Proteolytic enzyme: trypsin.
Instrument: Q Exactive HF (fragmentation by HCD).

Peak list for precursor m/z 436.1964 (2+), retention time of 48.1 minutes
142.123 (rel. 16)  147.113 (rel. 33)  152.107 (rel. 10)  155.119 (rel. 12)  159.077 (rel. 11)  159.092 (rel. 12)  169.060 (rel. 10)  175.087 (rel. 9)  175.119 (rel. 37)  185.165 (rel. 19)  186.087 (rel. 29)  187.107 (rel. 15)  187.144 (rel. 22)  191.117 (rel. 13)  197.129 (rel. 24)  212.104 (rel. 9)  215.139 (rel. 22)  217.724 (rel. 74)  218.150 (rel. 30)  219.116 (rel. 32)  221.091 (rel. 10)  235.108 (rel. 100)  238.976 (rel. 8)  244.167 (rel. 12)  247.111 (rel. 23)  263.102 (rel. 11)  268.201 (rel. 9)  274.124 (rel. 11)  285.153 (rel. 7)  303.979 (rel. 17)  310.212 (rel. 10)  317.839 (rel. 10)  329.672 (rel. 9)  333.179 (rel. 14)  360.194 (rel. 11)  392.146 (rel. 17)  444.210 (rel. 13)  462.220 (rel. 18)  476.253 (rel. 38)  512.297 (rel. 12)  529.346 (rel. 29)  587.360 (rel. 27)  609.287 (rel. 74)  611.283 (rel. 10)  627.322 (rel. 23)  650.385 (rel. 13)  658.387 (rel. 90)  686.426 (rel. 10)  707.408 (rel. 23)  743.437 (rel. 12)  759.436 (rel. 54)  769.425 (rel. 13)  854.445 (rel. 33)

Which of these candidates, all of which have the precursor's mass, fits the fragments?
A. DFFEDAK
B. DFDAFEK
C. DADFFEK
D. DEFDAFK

The answer is A, DFFEDAK.

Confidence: 0.99
Peak labels:
147.113  y1+
218.150  y2+
333.179  y3+
462.220  y4+
609.287  y5+
263.102  b2+
444.210  y4-H2O+
235.108  a2+
392.146  internal-FED